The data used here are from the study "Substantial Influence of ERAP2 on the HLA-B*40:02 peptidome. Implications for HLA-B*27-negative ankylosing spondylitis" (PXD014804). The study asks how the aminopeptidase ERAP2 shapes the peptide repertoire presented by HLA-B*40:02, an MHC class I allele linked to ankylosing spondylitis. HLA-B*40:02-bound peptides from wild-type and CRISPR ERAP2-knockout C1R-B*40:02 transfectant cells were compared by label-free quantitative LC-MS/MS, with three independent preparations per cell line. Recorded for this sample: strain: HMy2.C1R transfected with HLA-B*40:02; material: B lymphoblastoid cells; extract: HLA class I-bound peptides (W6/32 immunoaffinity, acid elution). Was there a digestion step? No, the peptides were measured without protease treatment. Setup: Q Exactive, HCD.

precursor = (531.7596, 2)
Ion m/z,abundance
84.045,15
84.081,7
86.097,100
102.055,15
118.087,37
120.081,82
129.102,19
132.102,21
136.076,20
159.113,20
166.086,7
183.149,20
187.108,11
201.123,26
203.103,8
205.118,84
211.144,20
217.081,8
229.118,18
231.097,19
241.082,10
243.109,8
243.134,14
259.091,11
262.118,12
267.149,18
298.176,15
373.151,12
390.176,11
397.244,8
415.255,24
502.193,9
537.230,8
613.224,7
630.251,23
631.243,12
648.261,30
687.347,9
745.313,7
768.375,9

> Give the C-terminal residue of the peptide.
V = valine.

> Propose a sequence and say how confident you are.
1) EEFNQPLSV (prob. 0.99)

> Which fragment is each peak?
{"86.10": "imm L/I", "205.12": "y2", "120.08": "imm F", "118.09": "y1", "648.26": "b5", "201.12": "int LS", "415.26": "y4", "630.25": "b5-H2O", "183.15": "int PL-CO", "211.14": "int PL", "231.10": "a2", "298.18": "int PLS", "84.05": "imm E-H2O", "102.06": "a1", "262.12": "int FN", "187.11": "y2-H2O", "390.18": "int FNQ", "259.09": "b2", "241.08": "b2-H2O", "502.19": "b4-H2O", "397.24": "y4-H2O", "243.11": "int NQ", "745.31": "b6"}

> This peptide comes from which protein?
SCL-interrupting locus protein (STIL, Q15468), residues 862 to 870.